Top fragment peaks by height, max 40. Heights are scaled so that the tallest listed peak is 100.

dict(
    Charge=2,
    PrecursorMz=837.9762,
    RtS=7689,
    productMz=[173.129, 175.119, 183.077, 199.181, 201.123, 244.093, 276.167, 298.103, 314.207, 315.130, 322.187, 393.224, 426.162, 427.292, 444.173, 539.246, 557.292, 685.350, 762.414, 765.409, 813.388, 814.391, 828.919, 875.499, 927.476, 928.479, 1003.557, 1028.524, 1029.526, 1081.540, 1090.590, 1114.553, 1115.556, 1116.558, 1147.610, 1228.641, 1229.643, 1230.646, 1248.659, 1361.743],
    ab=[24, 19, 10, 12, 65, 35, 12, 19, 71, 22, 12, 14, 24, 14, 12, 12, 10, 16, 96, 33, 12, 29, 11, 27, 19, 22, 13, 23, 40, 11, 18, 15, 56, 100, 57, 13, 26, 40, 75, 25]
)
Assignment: TVIITGSQIPIFETR
Estimated confidence: 99%
Mods: none | Monoisotopic mass: 1673.9352 Da | Error: +1.6 ppm | Explained intensity: 48% | Observed mass: 1673.938 Da | Order not fixed by the main ion series: T1-V2, P10-E13
Peak annotations:
y1+	175.119
y2+	276.167
y6+	762.414
y7+	875.499
y8+	1003.557
y9+	1090.590
y10+	1147.610
y11+	1248.659
y12+	1361.743
b2+	201.123
b3+	314.207
b4+	427.292
y11-H2O+	1230.646
a2+	173.129

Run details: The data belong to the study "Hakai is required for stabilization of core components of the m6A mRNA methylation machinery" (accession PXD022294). The sample material stems from Drosophila melanogaster. Experimental condition: strain: S2R+; material: cells; silac mix: Hakai knockdown (heavy) vs lacZ control knockdown (light), forward. Digestion: trypsin. Recorded with HCD fragmentation (instrument: Q Exactive Plus).